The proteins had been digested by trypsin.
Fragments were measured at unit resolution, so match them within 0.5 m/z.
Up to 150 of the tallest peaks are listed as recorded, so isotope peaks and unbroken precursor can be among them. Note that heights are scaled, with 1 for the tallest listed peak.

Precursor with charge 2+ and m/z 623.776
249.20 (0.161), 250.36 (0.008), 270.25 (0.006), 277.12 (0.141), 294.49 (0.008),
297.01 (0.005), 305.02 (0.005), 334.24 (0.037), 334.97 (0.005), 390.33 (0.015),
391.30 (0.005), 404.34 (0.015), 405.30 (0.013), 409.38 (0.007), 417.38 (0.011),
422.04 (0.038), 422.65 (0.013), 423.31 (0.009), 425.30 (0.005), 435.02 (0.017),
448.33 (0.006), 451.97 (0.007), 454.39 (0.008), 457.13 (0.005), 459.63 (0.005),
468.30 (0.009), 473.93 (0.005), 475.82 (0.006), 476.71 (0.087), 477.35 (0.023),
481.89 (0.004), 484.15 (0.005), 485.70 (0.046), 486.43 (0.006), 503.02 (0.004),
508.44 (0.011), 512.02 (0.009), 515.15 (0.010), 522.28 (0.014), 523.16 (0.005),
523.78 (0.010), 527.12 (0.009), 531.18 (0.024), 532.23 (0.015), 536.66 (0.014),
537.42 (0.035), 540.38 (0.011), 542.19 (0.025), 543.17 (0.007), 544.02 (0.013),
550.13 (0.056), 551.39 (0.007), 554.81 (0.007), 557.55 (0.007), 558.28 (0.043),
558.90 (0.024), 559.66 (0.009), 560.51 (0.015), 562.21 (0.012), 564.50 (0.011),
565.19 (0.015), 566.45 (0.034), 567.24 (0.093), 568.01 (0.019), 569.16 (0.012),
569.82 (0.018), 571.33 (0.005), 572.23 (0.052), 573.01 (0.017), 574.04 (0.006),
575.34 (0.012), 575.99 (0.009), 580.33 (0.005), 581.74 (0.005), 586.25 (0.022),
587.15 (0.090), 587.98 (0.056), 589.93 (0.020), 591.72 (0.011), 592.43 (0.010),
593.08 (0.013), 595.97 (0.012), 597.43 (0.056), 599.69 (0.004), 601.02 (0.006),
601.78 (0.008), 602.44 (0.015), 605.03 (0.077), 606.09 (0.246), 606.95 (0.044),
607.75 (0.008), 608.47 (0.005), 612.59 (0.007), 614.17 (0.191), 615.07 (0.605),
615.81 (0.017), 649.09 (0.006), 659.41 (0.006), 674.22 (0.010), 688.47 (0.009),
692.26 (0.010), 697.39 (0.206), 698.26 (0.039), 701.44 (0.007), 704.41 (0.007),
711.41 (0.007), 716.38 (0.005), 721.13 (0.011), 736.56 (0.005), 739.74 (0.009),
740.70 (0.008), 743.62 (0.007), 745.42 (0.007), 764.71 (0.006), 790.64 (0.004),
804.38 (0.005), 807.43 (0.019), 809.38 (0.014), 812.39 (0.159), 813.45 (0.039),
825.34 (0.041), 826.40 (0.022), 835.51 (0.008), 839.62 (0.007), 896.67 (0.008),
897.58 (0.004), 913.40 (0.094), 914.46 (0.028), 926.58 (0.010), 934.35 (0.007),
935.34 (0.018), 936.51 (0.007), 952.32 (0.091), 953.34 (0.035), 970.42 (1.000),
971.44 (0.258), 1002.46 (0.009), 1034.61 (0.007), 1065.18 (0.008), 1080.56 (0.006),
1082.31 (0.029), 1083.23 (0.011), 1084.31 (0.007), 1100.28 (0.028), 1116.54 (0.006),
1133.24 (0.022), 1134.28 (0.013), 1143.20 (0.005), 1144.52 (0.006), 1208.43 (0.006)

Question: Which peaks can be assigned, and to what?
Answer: a2 249.20, b2 277.12, b3 334.24, y8-H2O++ 476.71, y8++ 485.70, y4 537.42, b5 550.13, y9-H2O++ 558.28, y9++ 567.24, precursor-H2O++ 615.07, y5 697.39, y5 13C 698.26, y6 812.39, y6 13C 813.45, b7 825.34, b7 13C 826.40, y7 913.40, y7 13C 914.46, y8-H2O 952.32, y8 970.42, y8 13C 971.44

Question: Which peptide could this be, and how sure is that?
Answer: LYGTDC(+57.02)DQFK
Confidence: 99%
Could also be: none found